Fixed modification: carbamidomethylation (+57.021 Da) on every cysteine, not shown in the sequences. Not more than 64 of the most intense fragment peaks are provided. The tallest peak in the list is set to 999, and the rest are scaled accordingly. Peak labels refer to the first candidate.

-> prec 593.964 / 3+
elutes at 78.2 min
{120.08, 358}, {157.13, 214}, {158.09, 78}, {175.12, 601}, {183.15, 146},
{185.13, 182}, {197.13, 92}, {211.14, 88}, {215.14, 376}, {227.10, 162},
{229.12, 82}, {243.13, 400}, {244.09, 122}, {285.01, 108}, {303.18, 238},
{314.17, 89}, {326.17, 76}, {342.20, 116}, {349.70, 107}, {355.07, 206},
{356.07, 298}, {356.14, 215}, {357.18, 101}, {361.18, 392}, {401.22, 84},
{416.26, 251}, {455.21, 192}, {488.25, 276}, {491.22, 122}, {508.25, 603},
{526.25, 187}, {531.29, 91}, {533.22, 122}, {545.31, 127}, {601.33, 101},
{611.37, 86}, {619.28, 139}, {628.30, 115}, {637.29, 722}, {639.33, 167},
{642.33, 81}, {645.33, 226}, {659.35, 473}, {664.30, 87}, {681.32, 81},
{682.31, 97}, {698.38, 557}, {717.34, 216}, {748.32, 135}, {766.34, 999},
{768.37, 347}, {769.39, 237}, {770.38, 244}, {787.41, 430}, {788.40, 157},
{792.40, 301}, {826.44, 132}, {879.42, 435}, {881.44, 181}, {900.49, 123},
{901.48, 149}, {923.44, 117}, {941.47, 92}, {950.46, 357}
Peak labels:
- imm. F, 120.08
- internal-LA-CO, 157.13
- y1-NH3, 158.09
- y1, 175.12
- internal-LA, 185.13
- internal-NE, 244.09
- internal-ELA, 314.17
- internal-NEL, 357.18
- y3, 361.18
- y4-NH3, 491.22
- y4, 508.25
- b5, 533.22
- y5-H2O, 619.28
- y5, 637.29
- b7, 717.34
- y6-H2O, 748.32
- y6, 766.34
- y7, 879.42
- y8, 950.46
Proposed peptides: {"TSTNELALAIEEFGER": 0.99}
Monoisotopic mass: 1778.8687 Da
Bond coverage: 9 of 15
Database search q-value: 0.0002
From protein: UPF0603 protein Rv2345 (Rv2345, P9WFJ5)
Protein positions: 233-248
Organism: Mycobacterium tuberculosis
Stretches of unproven order: T1-E5, L6-A7, G14-E15
Likely also present: LEVVGLILDGAPISPER (3+), giving b2 243.13, b3 342.20, y3 401.22, y4 488.25, y5 601.33, b6 611.37, y6 698.38, y8 826.44, y9 941.47

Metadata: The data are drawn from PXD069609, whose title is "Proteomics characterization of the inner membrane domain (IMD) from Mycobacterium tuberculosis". Sample species: Mycobacterium tuberculosis TBR27. Membrane domains of Mycobacterium tuberculosis were separated by sucrose density gradient into the inner membrane domain (IMD) and the conventional plasma membrane-cell wall fraction (PM-CW). Proteomes were compared in biological triplicates. A separate IP experiment used PyrD-HA to purify IMD vesicles, with wild-type as negative control. Conditions of this sample: material: inner membrane domain fraction; medium: Middlebrook 7H9 with OADC. Cleaved with trypsin. Instrument | Q Exactive.